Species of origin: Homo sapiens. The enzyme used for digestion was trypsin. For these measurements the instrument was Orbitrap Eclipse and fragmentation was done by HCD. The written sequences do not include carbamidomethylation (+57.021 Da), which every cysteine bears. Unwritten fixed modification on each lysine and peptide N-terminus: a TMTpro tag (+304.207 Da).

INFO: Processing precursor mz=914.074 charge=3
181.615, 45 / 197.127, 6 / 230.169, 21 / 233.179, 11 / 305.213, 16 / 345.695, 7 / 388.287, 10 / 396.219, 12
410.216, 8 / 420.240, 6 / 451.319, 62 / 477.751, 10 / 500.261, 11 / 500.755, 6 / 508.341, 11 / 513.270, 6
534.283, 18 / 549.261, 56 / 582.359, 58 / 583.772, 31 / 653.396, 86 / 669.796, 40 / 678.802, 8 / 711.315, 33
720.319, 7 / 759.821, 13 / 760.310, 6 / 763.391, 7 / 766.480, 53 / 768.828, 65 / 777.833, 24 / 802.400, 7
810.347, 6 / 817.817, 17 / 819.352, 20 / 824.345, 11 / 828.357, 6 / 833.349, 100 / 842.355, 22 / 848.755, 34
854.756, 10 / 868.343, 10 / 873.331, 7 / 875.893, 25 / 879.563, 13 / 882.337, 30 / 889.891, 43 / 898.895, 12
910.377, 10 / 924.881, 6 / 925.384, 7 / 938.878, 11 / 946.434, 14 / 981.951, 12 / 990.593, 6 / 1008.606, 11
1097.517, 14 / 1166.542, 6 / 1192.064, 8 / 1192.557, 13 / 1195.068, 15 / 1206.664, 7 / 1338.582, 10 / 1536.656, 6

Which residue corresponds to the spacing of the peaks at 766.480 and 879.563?
A gap of 113.083 fits leucine or isoleucine (L/I), residue mass 113.084.

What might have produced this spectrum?
NDREYDS(ph)GDT(ph)DEIIAMK
Reliability: secure

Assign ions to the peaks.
{"305.213": "intact tag", "345.695": "b3(2+)", "410.216": "b4(2+)", "451.319": "y1", "534.283": "b2", "549.261": "b6(2+)", "582.359": "y2", "583.772": "b7-H3PO4(2+)", "653.396": "y3", "669.796": "b9-H3PO4(2+)", "760.310": "b10-H3PO4(2+)", "766.480": "y4", "802.400": "b4-NH3", "817.817": "b11-H3PO4(2+)", "879.563": "y5", "882.337": "b12-H3PO4(2+)", "938.878": "b13-H3PO4(2+)", "990.593": "y6-H2O", "1008.606": "y6", "1097.517": "b6", "1166.542": "b7-H3PO4", "1206.664": "y8-H3PO4", "1338.582": "b9-H3PO4"}

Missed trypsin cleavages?
Missed sites: 1, after R3.

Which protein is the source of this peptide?
Nucleolar protein 8 (NOL8, Q76FK4), residues 372 to 388.

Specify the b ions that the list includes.
b2, b3, b4 and b6.